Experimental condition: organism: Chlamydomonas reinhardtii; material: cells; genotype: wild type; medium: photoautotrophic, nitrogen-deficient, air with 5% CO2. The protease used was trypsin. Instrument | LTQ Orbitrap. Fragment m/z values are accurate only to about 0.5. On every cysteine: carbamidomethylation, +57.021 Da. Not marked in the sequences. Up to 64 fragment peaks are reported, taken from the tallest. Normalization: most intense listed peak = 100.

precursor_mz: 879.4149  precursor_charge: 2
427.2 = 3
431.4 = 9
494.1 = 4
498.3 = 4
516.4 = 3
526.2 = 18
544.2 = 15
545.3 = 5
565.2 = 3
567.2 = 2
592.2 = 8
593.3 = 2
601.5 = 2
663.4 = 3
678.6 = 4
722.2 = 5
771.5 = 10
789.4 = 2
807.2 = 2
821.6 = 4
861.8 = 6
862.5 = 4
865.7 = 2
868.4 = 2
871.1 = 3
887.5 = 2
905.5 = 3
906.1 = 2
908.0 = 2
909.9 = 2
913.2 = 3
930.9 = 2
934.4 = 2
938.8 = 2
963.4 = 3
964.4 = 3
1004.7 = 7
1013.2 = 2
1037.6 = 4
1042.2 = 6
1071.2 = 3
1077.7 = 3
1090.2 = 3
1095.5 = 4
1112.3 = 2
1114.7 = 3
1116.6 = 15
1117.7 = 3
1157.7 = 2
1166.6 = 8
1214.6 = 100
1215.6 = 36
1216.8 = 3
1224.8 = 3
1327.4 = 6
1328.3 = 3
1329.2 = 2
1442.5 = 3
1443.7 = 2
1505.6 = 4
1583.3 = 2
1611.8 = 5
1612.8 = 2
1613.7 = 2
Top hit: DTVDIPIVEIAS(+79.97)DYK
Conf.: confident, 99%
PTMs: phosphorylation on S12
Molecular formula: C75H121N16O30P
Theoretical neutral mass: 1756.8172 Da
Explained intensity: 65%
Backbone bonds with an ion: 7 of 14
Neutral mass: 1756.815 Da
Fragment matches: {"y10": 1214.6, "y10 isotope": 1215.6, "b5-H2O": 526.2, "b5": 544.2, "y10-H3PO4": 1116.6, "y13++": 771.5, "b4": 431.4, "b11": 1166.6, "y4": 592.2, "b5 isotope": 545.3, "b14": 1611.8, "b10": 1095.5, "y5-H3PO4": 565.2, "a5": 516.4, "b10-H2O": 1077.7, "y5": 663.4, "y7": 905.5, "y4 isotope": 593.3, "b14 isotope": 1612.8}